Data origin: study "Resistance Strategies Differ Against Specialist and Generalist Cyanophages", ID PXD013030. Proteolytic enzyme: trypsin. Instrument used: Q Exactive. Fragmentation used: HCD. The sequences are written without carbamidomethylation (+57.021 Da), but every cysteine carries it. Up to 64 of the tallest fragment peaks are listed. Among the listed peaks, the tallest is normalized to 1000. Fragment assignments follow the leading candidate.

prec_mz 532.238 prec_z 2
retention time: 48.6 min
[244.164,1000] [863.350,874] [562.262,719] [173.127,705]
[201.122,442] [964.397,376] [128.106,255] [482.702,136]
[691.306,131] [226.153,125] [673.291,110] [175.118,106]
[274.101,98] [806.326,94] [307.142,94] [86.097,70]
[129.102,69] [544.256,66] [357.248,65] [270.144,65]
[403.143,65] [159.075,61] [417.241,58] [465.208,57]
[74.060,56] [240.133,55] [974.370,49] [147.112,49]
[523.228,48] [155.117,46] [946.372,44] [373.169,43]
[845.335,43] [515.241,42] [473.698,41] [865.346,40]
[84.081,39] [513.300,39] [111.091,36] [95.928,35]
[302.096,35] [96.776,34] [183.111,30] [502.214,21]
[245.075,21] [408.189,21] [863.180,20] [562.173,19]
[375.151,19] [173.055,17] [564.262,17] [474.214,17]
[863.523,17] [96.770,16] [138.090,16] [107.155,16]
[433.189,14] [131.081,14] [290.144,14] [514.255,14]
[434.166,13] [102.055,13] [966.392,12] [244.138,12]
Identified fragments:
147.11,y1+
307.14,y2+
408.19,y3+
465.21,y4+
562.26,y5+
691.31,y6+
806.33,y7+
863.35,y8+
964.40,y9+
482.70,y9++
201.12,b2+
373.17,b4+
502.21,b5+
129.10,y1-H2O+
544.26,y5-H2O+
673.29,y6-H2O+
845.34,y8-H2O+
473.70,y9-H2O++
183.11,b2-H2O+
240.13,b3-H2O+
173.13,a2+
474.21,a5+
523.23,prec-H2O++
131.08,internal TG-CO
159.08,internal TG
173.06,internal GD
245.08,internal DE
274.10,internal TGD
302.10,internal GDE
403.14,internal TGDE
74.06,Imm-T
84.08,Imm-K-NH3
102.06,Imm-E
Candidate sequences:
* VTGDEPGTCK - 0.99
Modified residues: only the fixed ones
Chemical formula: C42H70N12O18S
Monoisotopic mass: 1062.4652 Da
Share of listed intensity explained: 67%
Backbone bonds with an ion: 9 of 9
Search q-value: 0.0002
Observed mass: 1062.461 Da
Residues the ladder does not order: none